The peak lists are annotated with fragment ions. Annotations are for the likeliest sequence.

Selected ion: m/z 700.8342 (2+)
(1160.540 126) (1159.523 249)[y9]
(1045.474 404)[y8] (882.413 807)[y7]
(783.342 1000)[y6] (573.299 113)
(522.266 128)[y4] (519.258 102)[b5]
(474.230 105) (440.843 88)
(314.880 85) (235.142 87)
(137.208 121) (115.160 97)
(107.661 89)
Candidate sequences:
* AGLNYVSC[Propionamide]SPYR (prob. 0.40)
* other (prob. 0.60)

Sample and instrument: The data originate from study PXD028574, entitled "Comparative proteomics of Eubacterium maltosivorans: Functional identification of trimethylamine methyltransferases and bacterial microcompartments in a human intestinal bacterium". The biological source of the sample is Eubacterium maltosivorans. Eubacterium maltosivorans, a human gut bacterium, was grown on different quaternary amines (carnitine, choline, betaine) and a further condition to identify proteins such as trimethylamine methyltransferases and bacterial microcompartment proteins involved in their degradation. Each condition was done in two biological replicates and analysed by shotgun proteomics. Experimental condition: material: cells; medium: basal medium with 2.5 g/L peptone and 2.5 g/L yeast extract; time: late exponential phase. Cleaved with trypsin. Instrument = Orbitrap Exploris 480; fragmentation = HCD.